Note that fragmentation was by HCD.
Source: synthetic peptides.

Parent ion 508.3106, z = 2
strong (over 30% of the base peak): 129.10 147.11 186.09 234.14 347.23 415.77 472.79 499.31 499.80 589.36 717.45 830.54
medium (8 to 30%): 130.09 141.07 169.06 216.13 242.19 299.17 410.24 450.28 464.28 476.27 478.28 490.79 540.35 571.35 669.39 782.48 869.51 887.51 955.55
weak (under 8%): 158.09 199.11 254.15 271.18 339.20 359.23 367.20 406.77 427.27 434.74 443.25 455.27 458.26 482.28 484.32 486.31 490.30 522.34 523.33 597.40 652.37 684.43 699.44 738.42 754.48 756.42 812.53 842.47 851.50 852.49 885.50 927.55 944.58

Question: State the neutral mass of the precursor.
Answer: The expression (m/z − 1.00728) × 2 evaluates to 1014.607 Da.

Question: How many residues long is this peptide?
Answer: Its length is 9 residues.

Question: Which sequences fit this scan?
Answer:
1. ANLKIELSK [high, 99%]

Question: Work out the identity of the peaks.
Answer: y1-H2O at 129.10 | y1-NH3 at 130.09 | y1 at 147.11 | a2 at 158.09 | b2-NH3 at 169.06 | b2 at 186.09 | y2-H2O at 216.13 | y2 at 234.14 | int LK at 242.19 | a3 at 271.18 | b3 at 299.17 | y3 at 347.23 | y6++ at 359.23 | y7-H2O++ at 406.77 | b4-NH3 at 410.24 | y7++ at 415.77 | b4 at 427.27 | int IELS at 443.25 | y4-H2O at 458.26 | y8-NH3++ at 464.28 | y8++ at 472.79 | y4 at 476.27 | int LKIE at 484.32 | prec-H2O++ at 499.31 | prec-NH3++ at 499.80 | b5-H2O at 522.34 | b5 at 540.35 | y5-H2O at 571.35 | y5 at 589.36 | b6-NH3 at 652.37 | b6 at 669.39 | y6-H2O at 699.44 | y6 at 717.45 | b7 at 782.48 | y7-H2O at 812.53 | y7 at 830.54 | b8-H2O at 851.50 | b8 at 869.51 | y8-NH3 at 927.55 | y8 at 944.58

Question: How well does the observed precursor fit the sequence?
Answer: Referenced to the computed m/z of 508.3109, the error is -0.7 ppm.

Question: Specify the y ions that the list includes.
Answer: y1, y2, y3, y4, y5, y6, y7 and y8.

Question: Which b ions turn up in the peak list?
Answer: b2, b3, b4, b5, b6, b7 and b8.